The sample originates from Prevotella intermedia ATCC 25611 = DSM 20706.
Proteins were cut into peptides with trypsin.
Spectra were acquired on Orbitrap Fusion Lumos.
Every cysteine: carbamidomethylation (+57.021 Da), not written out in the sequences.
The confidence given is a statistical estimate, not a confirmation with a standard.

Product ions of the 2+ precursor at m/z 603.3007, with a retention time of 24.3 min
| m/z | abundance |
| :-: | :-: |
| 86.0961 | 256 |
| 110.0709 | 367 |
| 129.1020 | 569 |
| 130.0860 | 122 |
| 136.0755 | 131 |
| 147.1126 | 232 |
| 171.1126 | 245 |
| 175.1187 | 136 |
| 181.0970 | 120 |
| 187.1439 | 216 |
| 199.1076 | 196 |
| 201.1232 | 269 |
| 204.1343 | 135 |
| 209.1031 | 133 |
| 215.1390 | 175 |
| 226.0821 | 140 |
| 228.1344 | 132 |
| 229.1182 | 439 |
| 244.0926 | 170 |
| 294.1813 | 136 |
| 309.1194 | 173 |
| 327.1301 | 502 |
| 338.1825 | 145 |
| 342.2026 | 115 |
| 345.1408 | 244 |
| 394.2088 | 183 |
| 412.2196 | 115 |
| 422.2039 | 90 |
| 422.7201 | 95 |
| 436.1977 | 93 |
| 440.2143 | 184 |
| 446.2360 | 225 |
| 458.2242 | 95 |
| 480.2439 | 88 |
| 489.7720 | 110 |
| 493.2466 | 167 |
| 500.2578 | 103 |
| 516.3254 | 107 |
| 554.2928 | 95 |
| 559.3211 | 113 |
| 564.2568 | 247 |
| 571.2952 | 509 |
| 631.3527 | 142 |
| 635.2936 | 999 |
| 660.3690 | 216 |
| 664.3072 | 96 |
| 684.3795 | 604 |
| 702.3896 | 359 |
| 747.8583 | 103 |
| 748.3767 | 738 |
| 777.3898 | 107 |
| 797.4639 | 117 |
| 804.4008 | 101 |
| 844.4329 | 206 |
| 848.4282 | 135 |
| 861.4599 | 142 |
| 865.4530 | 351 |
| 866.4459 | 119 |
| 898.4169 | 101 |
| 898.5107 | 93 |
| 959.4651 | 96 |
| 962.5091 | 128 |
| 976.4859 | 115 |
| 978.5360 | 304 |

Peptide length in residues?
The peptide has 10 residues.

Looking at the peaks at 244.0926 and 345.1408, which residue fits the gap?
Measured gap 101.0482 versus residue mass 101.0477: a match to threonine (T).

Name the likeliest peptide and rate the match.
  ENTLIAQM(+15.99)NR (0.99)

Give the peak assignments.
175.1187 is y1, 436.1977 is y3, 564.2568 is y4, 635.2936 is y5, 748.3767 is y6, 861.4599 is y7, 962.5091 is y8, 244.0926 is b2, 345.1408 is b3, 458.2242 is b4, 500.2578 is y4-CH4SO, 571.2952 is y5-CH4SO, 684.3795 is y6-CH4SO, 797.4639 is y7-CH4SO, 844.4329 is y7-NH3, 422.7201 is y7-NH3++, 898.5107 is y8-CH4SO, 226.0821 is b2-H2O, 327.1301 is b3-H2O, 440.2143 is b4-H2O, 86.0961 is immonium L/I
Likely also present: VELYADNVRK (2+), giving 147.1126 is y1, 229.1182 is b2, 342.2026 is b3, 516.3254 is y4, 631.3527 is y5, 702.3896 is y6, 865.4530 is y7, 978.5360 is y8